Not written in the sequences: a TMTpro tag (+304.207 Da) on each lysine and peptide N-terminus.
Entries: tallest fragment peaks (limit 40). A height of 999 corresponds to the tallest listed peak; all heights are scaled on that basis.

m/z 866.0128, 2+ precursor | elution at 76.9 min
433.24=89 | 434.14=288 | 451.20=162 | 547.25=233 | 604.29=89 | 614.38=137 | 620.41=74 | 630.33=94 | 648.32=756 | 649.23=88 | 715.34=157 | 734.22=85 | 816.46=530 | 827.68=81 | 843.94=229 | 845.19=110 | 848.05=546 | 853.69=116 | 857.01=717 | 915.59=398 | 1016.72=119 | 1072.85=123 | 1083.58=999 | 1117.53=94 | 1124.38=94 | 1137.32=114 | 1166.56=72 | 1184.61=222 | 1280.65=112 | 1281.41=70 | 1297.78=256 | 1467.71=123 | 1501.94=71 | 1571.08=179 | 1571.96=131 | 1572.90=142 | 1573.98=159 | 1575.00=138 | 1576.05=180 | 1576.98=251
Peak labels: {"433.24": "y1-H2O", "434.14": "b1", "451.20": "y1", "547.25": "b2", "614.38": "y2", "620.41": "a3", "630.33": "b3-H2O", "648.32": "b3", "649.23": "b3 isotope", "715.34": "y3", "816.46": "y4 or b5", "857.01": "p-H2O++", "915.59": "y5", "1083.58": "y7", "1117.53": "b8", "1166.56": "y8-H2O", "1184.61": "y8", "1280.65": "b9", "1297.78": "y9"}
ID: ELTPAVTTYK - firm, 99%
Modifications: only the fixed ones
Calculated monoisotopic mass: 1730.0111 Da
Error: -0.0 ppm
Explained intensity: 63%
Organism: Streptococcus sp.
Specificity: one end was not made by the enzyme
Residues the ladder does not order: P4-A5, V6-T7

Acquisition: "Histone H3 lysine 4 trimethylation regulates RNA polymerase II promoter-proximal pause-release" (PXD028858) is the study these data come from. The sample was taken from Mus musculus. Conditions of this sample: strain: E14 embryonic stem cells, DPY30-mAID; material: cells; extract: immunoprecipitate; mixed conditions: vehicle (DMSO) 0 h and auxin 8 h; anti-RNA polymerase II and IgG control pull-downs. The protease here was trypsin. Spectra from Orbitrap Fusion Lumos, fragmentation method CID. Fragments were measured at unit resolution, so match them within 0.5 m/z.